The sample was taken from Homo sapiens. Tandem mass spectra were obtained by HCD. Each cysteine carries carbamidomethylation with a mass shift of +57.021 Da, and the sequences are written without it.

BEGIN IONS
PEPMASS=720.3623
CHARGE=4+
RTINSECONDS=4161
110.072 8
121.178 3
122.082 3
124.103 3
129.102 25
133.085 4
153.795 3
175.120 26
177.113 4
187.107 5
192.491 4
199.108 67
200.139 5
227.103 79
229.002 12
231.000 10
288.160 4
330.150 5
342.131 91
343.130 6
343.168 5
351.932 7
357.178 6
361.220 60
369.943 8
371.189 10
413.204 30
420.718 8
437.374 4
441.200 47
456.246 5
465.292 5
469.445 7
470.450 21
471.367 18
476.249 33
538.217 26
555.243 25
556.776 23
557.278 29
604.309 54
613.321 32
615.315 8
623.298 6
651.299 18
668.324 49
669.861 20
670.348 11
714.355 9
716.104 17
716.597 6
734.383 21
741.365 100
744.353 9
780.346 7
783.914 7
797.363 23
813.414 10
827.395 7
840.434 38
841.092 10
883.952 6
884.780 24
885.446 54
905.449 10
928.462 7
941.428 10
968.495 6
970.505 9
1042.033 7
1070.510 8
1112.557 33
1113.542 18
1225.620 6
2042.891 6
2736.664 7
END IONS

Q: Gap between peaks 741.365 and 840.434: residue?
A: Taking the difference yields 99.069, in agreement with valine (V), residue mass 99.068.

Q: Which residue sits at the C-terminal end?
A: R, arginine.

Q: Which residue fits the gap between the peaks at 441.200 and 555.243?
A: The gap equals 114.043 and corresponds to asparagine (N), which has a residue mass of 114.043.

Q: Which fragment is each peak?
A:
| m/z | ion |
|---|---|
| 175.120 | y1 +R |
| 361.220 | y3 +SV |
| 476.249 | y4 +D |
| 604.309 | y5 +Q |
| 741.365 | y6 +H |
| 371.189 | y6^2 |
| 840.434 | y7 +V |
| 420.718 | y7^2 |
| 968.495 | y8 +Q |
| 1112.557 | y10 +GS |
| 556.776 | y10^2 |
| 1225.620 | y11 +L |
| 613.321 | y11^2 |
| 669.861 | y12^2 +L |
| 734.383 | y13^2 +E |
| 783.914 | y14^2 +V |
| 905.449 | y16^2 +EN |
| 813.414 | y22^3 |
| 884.780 | y24^3 +DV |
| 227.103 | b2 +PE |
| 342.131 | b3 +D |
| 441.200 | b4 +V |
| 555.243 | b5 +N |
| 668.324 | b6 +L |
| 797.363 | b7 +E |
| 941.428 | b9 +GS |
| 827.395 | b15^2 |
| 883.952 | b16^2 +L |
| 538.217 | b5-NH3 |
| 651.299 | b6-NH3 |
| 780.346 | b7-NH3 |
| 199.108 | a2 |
| 413.204 | a4 |
| 716.104 | precursor-NH3^4 |
| 187.107 | SV internal |
| 357.178 | NLE internal |
| 456.246 | VNLE internal |
| 110.072 | immonium H |
| 557.278 | y10^2+i |

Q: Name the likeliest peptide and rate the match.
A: PEDVNLEGSKENVELLGSQVHQDSVR
P(correct): 0.99
Alternative assignments: n/a

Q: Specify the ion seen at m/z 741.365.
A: m/z 741.365 is assigned as y6, that is, the last 6 residues (HQDSVR), charge 1+.

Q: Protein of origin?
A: Transmembrane protein 44 (TMEM44, Q2T9K0), residues 442 to 467.

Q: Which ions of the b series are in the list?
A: b2, b3, b4, b5, b6, b7, b9, b15 and b16.